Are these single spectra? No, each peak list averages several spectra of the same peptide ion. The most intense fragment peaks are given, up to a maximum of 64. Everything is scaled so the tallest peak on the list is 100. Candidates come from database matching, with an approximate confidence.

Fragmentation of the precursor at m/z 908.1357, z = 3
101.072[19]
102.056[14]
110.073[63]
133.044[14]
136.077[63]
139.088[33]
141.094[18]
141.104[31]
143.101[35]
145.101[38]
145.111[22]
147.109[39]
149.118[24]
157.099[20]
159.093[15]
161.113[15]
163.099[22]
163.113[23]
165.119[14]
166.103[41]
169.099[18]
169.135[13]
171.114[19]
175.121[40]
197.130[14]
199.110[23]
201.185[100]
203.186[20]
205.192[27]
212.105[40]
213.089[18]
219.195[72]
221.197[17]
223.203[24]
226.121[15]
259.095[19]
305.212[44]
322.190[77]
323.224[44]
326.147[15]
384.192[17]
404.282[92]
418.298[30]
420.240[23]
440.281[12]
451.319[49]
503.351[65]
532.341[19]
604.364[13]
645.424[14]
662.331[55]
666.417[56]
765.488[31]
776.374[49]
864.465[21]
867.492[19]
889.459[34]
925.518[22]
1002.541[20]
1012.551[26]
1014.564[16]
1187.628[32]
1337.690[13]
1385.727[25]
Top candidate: (itraq8)-VVYVC(cam)SPNNPTGQLINPQDFR
Chance of being right: 0.99
Molecular formula: C113[13C]7H188N33[15N]O36S
Theoretical neutral mass: 2721.3851 Da
Explained intensity: 41%
Bonds covered: 14 of 20
From protein: Histidinol-phosphate aminotransferase (hisC, P06986)
Position in protein: 149-169
Residues the ladder does not order: P7-N9, P10-T11, G12-Q13, P17-D19
Ions assigned: 175.12 is y1 | 322.19 is y2 | 662.33 is y5 | 776.37 is y6 | 889.46 is y7 | 1002.54 is y8 | 1187.63 is y10 | 1385.73 is y12 | 404.28 is b1 | 503.35 is b2 | 666.42 is b3 | 765.49 is b4 | 925.52 is b5 | 1012.55 is b6 | 1337.69 is b9 | 326.15 is internal-PNN | 384.19 is internal-PTGQ | 101.07 is Imm-Q | 133.04 is Imm-C(cam) | 136.08 is Imm-Y | 305.21 is cleaved tag

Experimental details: Sampled organism(s): Escherichia coli. For these spectra the fragmentation method was HCD.